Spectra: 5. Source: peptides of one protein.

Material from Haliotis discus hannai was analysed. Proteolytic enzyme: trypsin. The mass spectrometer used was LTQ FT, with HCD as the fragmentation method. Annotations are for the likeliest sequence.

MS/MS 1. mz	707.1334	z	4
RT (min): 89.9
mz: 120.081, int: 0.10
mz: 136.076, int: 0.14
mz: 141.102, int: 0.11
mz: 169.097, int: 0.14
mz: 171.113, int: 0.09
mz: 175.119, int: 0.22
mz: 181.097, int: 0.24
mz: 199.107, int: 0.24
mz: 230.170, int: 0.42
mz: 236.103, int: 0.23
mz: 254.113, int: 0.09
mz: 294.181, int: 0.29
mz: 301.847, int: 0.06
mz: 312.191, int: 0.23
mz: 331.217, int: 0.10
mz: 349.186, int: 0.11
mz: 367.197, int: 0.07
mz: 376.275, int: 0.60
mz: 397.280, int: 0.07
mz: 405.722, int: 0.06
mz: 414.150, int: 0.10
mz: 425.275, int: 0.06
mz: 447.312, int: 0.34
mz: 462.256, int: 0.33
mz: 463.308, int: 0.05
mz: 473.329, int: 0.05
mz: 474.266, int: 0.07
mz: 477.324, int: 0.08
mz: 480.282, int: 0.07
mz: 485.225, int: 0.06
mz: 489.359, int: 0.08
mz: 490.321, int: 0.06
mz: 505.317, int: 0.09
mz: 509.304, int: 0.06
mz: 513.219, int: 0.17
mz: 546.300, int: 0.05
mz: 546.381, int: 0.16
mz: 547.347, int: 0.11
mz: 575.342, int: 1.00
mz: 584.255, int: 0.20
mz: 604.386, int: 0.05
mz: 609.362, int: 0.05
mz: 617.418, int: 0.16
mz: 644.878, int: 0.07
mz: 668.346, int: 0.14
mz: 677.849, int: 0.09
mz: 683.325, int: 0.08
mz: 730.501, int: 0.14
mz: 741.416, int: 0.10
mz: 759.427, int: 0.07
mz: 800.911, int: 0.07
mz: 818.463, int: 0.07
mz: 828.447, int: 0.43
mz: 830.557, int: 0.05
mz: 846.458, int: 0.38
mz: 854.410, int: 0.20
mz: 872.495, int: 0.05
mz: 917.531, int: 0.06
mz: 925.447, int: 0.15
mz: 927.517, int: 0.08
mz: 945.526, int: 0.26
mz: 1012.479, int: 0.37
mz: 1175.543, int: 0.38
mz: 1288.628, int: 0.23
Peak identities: 175.119 (y(1) +R), 474.266 (y(4) +ALD), 668.346 (y(6) +GH), 854.410 (y(8) +GE), 925.447 (y(9) +A), 1012.479 (y(10) +S), 1175.543 (y(11) +Y), 1288.628 (y(12) +I), 331.217 (b(1) +[TMT6plex]-T), 462.256 (b(2) +M), 575.342 (b(3) +I), 759.427 (b(5) +PS), 846.458 (b(6) +S), 945.526 (b(7) +V), 741.416 (b(5)-H2O), 828.447 (b(6)-H2O), 927.517 (b(7)-H2O), 547.347 (a(3)), 818.463 (a(6)), 917.531 (a(7)), 141.102 (internal PA-CO), 169.097 (internal PA), 171.113 (internal PT-CO), 181.097 (internal PT-H2O), 199.107 (internal PT), 294.181 (internal PTI-H2O), 312.191 (internal PTI), 367.197 (internal PAPT), 425.275 (internal PTII), 480.282 (internal PAPTI), 136.076 (imm Y), 230.170 (intact tag)
Ranked matches:
1. [TMT6plex]-TMIPSSVIPAPTIIYSAGEGHALDR	99%

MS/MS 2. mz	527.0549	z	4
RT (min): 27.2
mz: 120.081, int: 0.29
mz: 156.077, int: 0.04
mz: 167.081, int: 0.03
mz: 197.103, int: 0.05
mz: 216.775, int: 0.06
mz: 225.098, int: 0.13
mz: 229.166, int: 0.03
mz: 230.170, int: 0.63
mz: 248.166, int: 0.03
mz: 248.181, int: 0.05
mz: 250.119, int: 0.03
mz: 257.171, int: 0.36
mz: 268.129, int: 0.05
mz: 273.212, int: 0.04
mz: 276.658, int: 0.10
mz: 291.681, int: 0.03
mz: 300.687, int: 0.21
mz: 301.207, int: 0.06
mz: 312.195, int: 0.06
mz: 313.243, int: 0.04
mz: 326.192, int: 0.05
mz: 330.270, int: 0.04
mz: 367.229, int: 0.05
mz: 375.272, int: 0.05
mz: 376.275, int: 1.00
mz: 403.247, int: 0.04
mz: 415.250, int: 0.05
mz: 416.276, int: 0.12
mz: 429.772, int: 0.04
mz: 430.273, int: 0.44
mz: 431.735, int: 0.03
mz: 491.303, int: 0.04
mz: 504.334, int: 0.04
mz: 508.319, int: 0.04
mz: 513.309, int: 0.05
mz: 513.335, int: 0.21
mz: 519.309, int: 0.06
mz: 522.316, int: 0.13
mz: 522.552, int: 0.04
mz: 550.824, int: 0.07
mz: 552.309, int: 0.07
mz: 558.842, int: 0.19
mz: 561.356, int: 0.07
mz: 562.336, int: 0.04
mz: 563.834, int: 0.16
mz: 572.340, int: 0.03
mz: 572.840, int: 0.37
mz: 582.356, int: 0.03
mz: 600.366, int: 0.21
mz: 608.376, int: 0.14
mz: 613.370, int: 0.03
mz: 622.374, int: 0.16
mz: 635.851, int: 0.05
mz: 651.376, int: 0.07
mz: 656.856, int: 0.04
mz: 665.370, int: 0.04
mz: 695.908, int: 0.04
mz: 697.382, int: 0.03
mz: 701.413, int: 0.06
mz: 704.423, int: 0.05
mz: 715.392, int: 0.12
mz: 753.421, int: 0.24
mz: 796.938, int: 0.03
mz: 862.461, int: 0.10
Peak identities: 376.275 (y(1) +K[TMT6plex]), 513.335 (y(2) +H), 257.171 (y(2)++), 600.366 (y(3) +S), 300.687 (y(3)++), 715.392 (y(4) +D), 862.461 (y(5) +F), 431.735 (y(5)++), 301.207 (b(1) +[TMT6plex]-A), 415.250 (b(2) +N), 430.273 (b(4)++ +SK[TMT6plex]), 522.316 (b(6)++ +PS), 572.840 (b(7)++ +T), 622.374 (b(8)++ +V), 695.908 (b(9)++ +F), 753.421 (b(10)++ +D), 796.938 (b(11)++ +S), 582.356 (y(3)-H2O), 291.681 (y(3)-H2O++), 697.382 (y(4)-H2O), 513.309 (b(6)-H2O++), 563.834 (b(7)-H2O++), 613.370 (b(8)-H2O++), 273.212 (a(1)), 522.552 (prec-H2O++++), 197.103 (internal SH-CO), 225.098 (internal SH), 120.081 (imm F), 230.170 (intact tag)
Ranked matches:
1. [TMT6plex]-ANSK[TMT6plex]PSTVFDSHK[TMT6plex]	99%

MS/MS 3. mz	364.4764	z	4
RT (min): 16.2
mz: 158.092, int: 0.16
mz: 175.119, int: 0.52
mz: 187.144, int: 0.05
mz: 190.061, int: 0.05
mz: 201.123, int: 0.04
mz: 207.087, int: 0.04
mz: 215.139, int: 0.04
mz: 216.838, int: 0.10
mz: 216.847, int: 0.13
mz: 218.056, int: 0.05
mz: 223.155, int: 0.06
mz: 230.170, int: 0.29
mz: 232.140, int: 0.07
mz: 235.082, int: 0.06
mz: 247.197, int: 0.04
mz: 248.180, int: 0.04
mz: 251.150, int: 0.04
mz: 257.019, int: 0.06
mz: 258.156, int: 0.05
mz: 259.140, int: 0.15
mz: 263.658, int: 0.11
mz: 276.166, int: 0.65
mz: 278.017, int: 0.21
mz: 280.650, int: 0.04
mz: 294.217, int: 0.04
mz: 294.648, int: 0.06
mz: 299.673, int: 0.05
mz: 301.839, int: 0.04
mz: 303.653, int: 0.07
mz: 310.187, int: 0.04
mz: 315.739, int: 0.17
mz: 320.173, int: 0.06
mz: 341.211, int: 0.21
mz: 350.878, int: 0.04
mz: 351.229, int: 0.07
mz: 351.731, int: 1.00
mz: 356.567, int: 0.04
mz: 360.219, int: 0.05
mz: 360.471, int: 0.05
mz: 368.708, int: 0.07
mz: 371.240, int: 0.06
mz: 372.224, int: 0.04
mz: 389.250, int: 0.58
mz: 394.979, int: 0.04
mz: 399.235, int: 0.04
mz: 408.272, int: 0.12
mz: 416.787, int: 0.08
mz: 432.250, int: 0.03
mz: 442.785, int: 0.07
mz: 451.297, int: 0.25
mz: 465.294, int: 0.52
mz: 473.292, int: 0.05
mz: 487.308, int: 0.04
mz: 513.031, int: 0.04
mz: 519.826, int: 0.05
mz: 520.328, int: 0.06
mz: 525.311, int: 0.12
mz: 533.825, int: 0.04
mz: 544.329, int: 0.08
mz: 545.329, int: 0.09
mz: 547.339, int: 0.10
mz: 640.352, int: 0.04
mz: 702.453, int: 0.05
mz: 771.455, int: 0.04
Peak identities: 175.119 (y(1) +R), 276.166 (y(2) +T), 389.250 (y(3) +L), 263.658 (y(4)++ +H), 640.352 (y(5) +N), 294.217 (b(1)++ +[TMT6plex]-K[TMT6plex]), 702.453 (b(2) +D), 351.731 (b(2)++), 408.272 (b(3)++ +I), 465.294 (b(4)++ +N), 533.825 (b(5)++ +H), 158.092 (y(1)-NH3), 258.156 (y(2)-H2O), 259.140 (y(2)-NH3), 371.240 (y(3)-H2O), 372.224 (y(3)-NH3), 368.708 (y(6)-NH3++), 525.311 (b(5)-NH3++), 360.219 (prec-NH3++++), 187.144 (internal LT-CO), 215.139 (internal LT), 223.155 (internal HL-CO), 251.150 (internal HL), 230.170 (intact tag), 360.471 (prec-NH3++++ iso1)
Ranked matches:
1. [TMT6plex]-K[TMT6plex]DINHLTR	99%

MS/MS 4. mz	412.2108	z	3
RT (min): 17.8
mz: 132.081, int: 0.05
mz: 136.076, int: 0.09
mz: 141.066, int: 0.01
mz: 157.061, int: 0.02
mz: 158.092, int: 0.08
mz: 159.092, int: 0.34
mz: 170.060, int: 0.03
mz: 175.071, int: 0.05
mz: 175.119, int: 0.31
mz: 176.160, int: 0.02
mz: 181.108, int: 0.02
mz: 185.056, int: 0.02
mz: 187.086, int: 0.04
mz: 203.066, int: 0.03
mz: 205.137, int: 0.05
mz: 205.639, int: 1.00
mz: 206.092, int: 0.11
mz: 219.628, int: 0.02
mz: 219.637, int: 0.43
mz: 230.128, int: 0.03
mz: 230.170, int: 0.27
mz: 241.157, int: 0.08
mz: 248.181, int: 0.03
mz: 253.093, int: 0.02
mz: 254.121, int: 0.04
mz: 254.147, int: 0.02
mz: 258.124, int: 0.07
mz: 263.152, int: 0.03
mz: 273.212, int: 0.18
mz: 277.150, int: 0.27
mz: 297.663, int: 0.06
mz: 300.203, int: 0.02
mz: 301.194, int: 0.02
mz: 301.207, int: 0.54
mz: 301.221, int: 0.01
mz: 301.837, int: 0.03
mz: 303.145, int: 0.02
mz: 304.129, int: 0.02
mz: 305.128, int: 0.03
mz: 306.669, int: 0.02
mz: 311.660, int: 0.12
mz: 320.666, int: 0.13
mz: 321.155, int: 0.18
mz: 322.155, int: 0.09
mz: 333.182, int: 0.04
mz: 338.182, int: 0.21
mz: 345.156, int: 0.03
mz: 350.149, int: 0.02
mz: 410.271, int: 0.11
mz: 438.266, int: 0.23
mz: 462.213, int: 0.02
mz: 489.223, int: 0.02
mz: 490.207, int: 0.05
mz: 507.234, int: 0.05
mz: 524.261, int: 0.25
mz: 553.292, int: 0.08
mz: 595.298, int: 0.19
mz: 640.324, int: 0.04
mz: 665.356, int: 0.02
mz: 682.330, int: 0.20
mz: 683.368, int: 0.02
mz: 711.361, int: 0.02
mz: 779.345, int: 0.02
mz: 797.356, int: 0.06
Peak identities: 175.119 (y(1) +R), 338.182 (y(2) +Y), 524.261 (y(3) +W), 595.298 (y(4) +A), 682.330 (y(5) +S), 797.356 (y(6) +D), 301.207 (b(1) +[TMT6plex]-A), 438.266 (b(2) +H), 219.637 (b(2)++), 553.292 (b(3) +D), 277.150 (b(3)++), 640.324 (b(4) +S), 320.666 (b(4)++), 711.361 (b(5) +A), 158.092 (y(1)-NH3), 321.155 (y(2)-NH3), 507.234 (y(3)-NH3), 254.121 (y(3)-NH3++), 779.345 (y(6)-H2O), 311.660 (b(4)-H2O++), 273.212 (a(1)), 410.271 (a(2)), 683.368 (a(5)), 175.071 (internal DS-CO), 185.056 (internal DS-H2O), 203.066 (internal DS), 230.128 (internal AW-CO), 253.093 (internal HD), 258.124 (internal AW), 322.155 (internal WY-CO), 345.156 (internal SAW), 350.149 (internal WY), 136.076 (imm Y), 159.092 (imm W), 230.170 (intact tag)
Ranked matches:
1. [TMT6plex]-AHDSAWYR	99%

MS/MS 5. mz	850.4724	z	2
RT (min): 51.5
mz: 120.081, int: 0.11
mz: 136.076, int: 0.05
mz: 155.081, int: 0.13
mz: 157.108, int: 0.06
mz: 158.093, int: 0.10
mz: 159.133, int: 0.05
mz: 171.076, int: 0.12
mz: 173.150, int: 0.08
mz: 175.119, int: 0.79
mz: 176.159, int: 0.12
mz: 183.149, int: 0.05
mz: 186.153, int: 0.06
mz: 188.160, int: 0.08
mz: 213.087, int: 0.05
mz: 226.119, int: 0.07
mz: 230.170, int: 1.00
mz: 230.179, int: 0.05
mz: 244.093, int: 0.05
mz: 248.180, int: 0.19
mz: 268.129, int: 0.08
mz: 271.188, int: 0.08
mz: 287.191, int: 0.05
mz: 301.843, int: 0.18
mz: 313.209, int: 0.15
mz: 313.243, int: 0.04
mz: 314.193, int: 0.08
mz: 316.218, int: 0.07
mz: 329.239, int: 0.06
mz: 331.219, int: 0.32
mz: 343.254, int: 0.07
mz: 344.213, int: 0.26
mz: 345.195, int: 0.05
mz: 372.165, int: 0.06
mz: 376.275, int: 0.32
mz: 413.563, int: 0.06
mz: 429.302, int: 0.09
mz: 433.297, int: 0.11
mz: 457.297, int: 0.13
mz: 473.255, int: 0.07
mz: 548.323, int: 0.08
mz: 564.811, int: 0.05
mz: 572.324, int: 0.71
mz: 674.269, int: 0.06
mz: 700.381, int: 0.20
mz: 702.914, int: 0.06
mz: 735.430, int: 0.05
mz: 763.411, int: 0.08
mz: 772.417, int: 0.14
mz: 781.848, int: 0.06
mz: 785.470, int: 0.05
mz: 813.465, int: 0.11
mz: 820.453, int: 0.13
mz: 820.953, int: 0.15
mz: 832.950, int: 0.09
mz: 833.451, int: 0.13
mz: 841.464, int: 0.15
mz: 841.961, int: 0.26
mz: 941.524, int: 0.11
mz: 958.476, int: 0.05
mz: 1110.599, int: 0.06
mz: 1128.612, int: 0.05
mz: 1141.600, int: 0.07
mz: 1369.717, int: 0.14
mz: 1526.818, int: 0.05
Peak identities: 175.119 (y(1) +R), 331.219 (y(2) +R), 1128.612 (y(9)), 564.811 (y(9)++), 344.213 (b(1) +[TMT6plex]-N), 457.297 (b(2) +L), 572.324 (b(3) +D), 700.381 (b(4) +Q), 813.465 (b(5) +L), 941.524 (b(6) +Q), 1141.600 (b(8) +AE), 1369.717 (b(10) +ID), 763.411 (b(11)++ +R), 157.108 (y(1)-H2O), 158.093 (y(1)-NH3), 313.209 (y(2)-H2O), 314.193 (y(2)-NH3), 1110.599 (y(9)-H2O), 316.218 (a(1)), 429.302 (a(2)), 785.470 (a(5)), 841.464 (prec-H2O++), 841.961 (prec-NH3++), 244.093 (internal DQ), 230.170 (intact tag)
Ranked matches:
1. [TMT6plex]-NLDQLQAEIDRR	99%

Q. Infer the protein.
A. Hemocyanin type 2 (A0A7R6MNQ8).